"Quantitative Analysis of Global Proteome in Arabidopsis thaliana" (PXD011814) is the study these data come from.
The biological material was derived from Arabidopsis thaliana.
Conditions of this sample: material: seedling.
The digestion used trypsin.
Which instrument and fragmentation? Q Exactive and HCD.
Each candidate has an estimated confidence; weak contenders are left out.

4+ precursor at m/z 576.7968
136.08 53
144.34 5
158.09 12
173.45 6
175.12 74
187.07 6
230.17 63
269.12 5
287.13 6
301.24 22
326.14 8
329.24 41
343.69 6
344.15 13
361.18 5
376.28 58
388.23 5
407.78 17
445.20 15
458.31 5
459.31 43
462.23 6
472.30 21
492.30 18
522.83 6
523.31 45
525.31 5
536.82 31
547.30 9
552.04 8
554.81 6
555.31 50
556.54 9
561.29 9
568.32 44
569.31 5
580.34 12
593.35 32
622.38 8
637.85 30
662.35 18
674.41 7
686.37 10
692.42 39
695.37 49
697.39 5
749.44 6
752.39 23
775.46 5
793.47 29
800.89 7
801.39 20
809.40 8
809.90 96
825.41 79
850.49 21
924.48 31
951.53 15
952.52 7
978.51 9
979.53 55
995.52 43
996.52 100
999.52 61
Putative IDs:
1. [TMT6plex]-NLK[TMT6plex]EESDDNDYM[Oxidation]K[TMT6plex] - 99%
Modifications: a TMT 6/10/11-plex tag on the N-terminus, a TMT 6/10/11-plex tag on K3, oxidation on M12 and a TMT 6/10/11-plex tag on K13
Precursor mass error: +0.9 ppm
Intensity explained: 37%
Bonds covered: 10 of 12
Precursor neutral mass: 2303.158 Da
Annotated peaks: y1 (376.28) | y2 (523.31) | y3 (686.37) | y3++ (343.69) | b3++ (407.78) | b4++ (472.30) | b5++ (536.82) | b6++ (580.34) | b7++ (637.85) | b8++ (695.37) | b9++ (752.39) | b10++ (809.90) | y2-CH4SO (459.31) | y3-CH4SO (622.38) | b10-H2O++ (800.89) | Imm-Y (136.08) | tag ion (230.17)
Another precursor seems to contribute: [TMT6plex]-VYTVTGER (2+), giving y1 (175.12) | y4 (462.23) | b2 (492.30) | b3 (593.35) | y6 (662.35) | b4 (692.42) | b5 (793.47) | y7 (825.41) | b6 (850.49) | b7 (979.53)